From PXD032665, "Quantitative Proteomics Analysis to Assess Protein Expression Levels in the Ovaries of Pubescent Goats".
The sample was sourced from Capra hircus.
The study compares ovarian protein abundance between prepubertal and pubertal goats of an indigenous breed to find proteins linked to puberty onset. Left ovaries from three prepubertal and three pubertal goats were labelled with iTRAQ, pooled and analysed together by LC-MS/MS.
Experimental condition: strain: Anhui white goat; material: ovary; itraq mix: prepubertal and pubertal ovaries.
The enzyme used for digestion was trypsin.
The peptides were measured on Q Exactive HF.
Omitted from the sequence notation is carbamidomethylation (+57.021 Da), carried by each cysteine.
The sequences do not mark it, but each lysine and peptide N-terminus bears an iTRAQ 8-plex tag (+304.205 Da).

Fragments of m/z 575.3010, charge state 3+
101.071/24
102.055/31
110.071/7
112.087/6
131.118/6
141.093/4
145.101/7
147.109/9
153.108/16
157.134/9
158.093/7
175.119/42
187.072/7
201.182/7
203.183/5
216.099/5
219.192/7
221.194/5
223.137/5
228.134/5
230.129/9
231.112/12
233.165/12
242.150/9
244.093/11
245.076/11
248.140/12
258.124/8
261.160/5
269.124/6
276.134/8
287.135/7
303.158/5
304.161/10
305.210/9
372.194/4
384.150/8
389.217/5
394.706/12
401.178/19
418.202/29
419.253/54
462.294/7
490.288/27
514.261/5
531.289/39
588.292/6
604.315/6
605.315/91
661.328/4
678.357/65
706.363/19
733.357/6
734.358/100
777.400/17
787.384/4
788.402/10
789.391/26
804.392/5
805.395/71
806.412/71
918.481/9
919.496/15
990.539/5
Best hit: NADEAIQFINER
Confidence in the match: 99%
Modifications: only the fixed ones; Monoisotopic mass: 1722.8844 Da; Error: -1.9 ppm; Explained intensity: 85%; Neutral mass: 1722.881 Da; Order taken from the database: none
Ion assignments:
| m/z | ion |
|---|---|
| 734.358 | b4 |
| 605.315 | b3 |
| 806.412 | y6 |
| 805.395 | b5 |
| 678.357 | y5 |
| 419.253 | b1 |
| 175.119 | y1 |
| 531.289 | y4 |
| 102.055 | immonium E |
| 418.202 | y3 |
| 490.288 | b2 |
| 789.391 | y6-NH3 |
| 101.071 | immonium Q |
| 401.178 | y3-NH3 |
| 706.363 | a4 |
| 777.400 | a5 |
| 919.496 | y7 |
| 233.165 | int FI-CO |
| 248.140 | int QF-CO |
| 394.706 | y6-H2O(2+) |
| 244.093 | int NE |
| 245.076 | int DE |
| 788.402 | y6-H2O |
| 304.161 | y2 |
| 918.481 | b6 |
| 242.150 | int IQ |
| 305.210 | whole tag |
| 276.134 | int QF |
| 158.093 | y1-NH3 |
| 462.294 | a2 |
| 187.072 | int AD |
| 287.135 | y2-NH3 |
| 588.292 | b3-NH3 |
| 112.087 | immonium R-NH3 |
| 389.217 | int IQF |
| 990.539 | y8 |
| 228.134 | int IN |
| 261.160 | int FI |
| 514.261 | y4-NH3 |
| 787.384 | b5-H2O |
| 661.328 | y5-NH3 |